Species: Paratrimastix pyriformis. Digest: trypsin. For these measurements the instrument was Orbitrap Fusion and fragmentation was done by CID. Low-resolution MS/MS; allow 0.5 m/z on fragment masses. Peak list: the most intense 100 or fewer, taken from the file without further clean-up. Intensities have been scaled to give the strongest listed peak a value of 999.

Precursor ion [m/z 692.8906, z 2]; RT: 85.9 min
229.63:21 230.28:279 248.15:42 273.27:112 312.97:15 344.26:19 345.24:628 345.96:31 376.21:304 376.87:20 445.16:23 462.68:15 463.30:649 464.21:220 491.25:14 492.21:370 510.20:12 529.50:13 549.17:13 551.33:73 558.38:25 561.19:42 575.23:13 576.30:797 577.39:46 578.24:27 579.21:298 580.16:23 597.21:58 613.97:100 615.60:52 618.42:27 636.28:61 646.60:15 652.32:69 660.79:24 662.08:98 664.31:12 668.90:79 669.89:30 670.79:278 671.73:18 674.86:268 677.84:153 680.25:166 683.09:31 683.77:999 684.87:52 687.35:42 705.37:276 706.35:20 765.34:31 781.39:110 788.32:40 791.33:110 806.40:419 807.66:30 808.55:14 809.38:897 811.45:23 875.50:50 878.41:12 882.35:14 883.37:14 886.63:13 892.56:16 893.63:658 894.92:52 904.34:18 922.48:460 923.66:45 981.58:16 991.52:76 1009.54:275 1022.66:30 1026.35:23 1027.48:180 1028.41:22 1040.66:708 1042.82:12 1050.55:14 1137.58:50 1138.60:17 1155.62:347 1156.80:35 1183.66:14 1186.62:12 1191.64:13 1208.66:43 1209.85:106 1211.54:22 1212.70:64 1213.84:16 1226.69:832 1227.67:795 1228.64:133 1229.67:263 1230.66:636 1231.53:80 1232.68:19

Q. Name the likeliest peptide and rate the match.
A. [TMT6plex]-DFSTELSK[TMT6plex] [0.99]

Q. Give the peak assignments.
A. 345.24 b1 | 376.21 y1 | 463.30 y2 | 492.21 b2 | 551.33 a3 | 558.38 y3-H2O | 561.19 b3-H2O | 576.30 y3 | 577.39 y3 M+1 | 579.21 b3 | 580.16 b3 M+1 | 652.32 a4 | 680.25 b4 | 683.77 prec-H2O(2+) | 687.35 y4-H2O | 705.37 y4 | 706.35 y4 M+1 | 781.39 a5 | 788.32 y5-H2O | 791.33 b5-H2O | 806.40 y5 | 809.38 b5 | 875.50 y6-H2O | 893.63 y6 | 922.48 b6 | 923.66 b6 M+1 | 991.52 b7-H2O | 1009.54 b7 | 1022.66 y7-H2O | 1040.66 y7

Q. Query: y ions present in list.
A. y1, y2, y3, y4, y5, y6 and y7.

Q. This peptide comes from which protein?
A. Vesicle-associated membrane protein 7B (PAPYR_5991, A0ABQ8UK34), residues 104 to 111.

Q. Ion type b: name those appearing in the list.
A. b1, b2, b3, b4, b5, b6 and b7.